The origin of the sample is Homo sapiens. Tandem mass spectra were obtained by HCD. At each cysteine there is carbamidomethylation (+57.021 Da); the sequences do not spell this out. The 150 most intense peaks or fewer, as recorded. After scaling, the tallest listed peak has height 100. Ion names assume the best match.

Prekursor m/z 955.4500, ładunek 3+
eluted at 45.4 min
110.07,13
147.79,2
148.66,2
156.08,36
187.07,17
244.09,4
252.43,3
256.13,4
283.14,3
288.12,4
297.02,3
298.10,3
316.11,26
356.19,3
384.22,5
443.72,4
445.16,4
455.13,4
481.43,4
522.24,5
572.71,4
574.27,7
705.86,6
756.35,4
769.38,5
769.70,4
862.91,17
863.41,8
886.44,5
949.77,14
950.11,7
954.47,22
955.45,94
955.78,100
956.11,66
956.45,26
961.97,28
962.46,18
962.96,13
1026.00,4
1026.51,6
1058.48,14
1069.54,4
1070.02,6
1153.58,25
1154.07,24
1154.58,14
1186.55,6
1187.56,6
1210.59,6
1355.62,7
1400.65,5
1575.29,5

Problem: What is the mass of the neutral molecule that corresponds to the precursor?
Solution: M = (m/z − 1.00728) × 3 = 2863.328 Da.

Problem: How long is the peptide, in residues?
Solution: The peptide has 26 residues.

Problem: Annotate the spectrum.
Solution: y1+ +H 156.08, y3+ +SL 356.19, y7+ 886.44, y7++ 443.72, y9+ +GD 1058.48, y10+ +Q 1186.55, y12+ +DV 1400.65, y15++ +PVQ 862.91, y17++ +PT 961.97, y18++ +K 1026.00, y19++ +S 1069.54, y21++ +PA 1153.58, y22++ +N 1210.59, b2+ +[+42.0106]-SG 187.07, b3+ +E 316.11, b4+ +E 445.16, y13-NH3++ 756.35, b3-H2O+ 298.10, a3+ 288.12, precursor-NH3+++ 949.77, precursor+++ 955.45, int PAS 256.13, int NPA 283.14, int PASK 384.22, imm(H) 110.07, y15++ 13C 863.41, precursor-NH3+++ 13C 950.11, precursor+++ 13C 955.78, precursor+++ 13C2 956.11, precursor+++ 13C3 956.45, y18++ 13C 1026.51, y21++ 13C 1154.07, y21++ 13C2 1154.58, y10+ 13C 1187.56

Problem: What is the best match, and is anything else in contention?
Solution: [+42.0106]-SGEENPASKPTPVQDVQGDGRWMSLH
Probability: 0.99
Also possible: nothing close